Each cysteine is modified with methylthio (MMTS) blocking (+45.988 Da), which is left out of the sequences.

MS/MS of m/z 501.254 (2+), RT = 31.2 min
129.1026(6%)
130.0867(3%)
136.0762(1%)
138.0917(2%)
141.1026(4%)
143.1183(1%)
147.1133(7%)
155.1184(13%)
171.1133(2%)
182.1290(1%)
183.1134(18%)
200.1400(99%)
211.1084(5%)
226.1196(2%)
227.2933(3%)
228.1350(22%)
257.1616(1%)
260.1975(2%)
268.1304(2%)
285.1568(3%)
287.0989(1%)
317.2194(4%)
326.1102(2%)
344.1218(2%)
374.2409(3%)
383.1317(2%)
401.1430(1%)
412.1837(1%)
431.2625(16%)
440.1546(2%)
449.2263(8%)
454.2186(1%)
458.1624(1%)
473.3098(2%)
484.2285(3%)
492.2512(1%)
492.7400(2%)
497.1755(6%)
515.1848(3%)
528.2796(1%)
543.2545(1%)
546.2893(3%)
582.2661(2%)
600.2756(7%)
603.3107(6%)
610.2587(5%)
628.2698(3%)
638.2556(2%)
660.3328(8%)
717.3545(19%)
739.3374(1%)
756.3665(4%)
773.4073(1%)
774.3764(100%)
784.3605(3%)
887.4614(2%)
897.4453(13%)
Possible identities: {"NLGGGGDGGGIK": "almost certain"}
Chemical formula: C40H68N14O16
Explained intensity: 77%
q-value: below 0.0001
Order not shown by the fragments: none
Matched peaks:
m/z 147.1133: y1
m/z 260.1975: y2
m/z 317.2194: y3
m/z 374.2409: y4
m/z 431.2625: y5
m/z 546.2893: y6
m/z 603.3107: y7
m/z 660.3328: y8
m/z 717.3545: y9
m/z 774.3764: y10
m/z 887.4614: y11
m/z 228.1350: b2
m/z 285.1568: b3
m/z 628.2698: b8
m/z 129.1026: y1-H2O
m/z 130.0867: y1-NH3
m/z 528.2796: y6-H2O
m/z 756.3665: y10-H2O
m/z 211.1084: b2-NH3
m/z 268.1304: b3-NH3
m/z 610.2587: b8-H2O
m/z 200.1400: a2
m/z 257.1616: a3
m/z 600.2756: a8
m/z 492.2512: precursor-H2O^2+
m/z 492.7400: precursor-NH3^2+
m/z 143.1183: LG-CO internal
m/z 171.1133: LG internal
m/z 287.0989: GGGD internal

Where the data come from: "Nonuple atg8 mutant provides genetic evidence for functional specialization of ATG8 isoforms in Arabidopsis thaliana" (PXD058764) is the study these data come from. Species sampled: Arabidopsis thaliana. Conditions of this sample: strain: Col-0; material: seedlings, 7-day-old; extract: streptavidin pull-down of biotinylated proteins, on-bead trypsin digest. Protease: trypsin. Peptides were fragmented with HCD and the spectra were recorded on Orbitrap Exploris 480.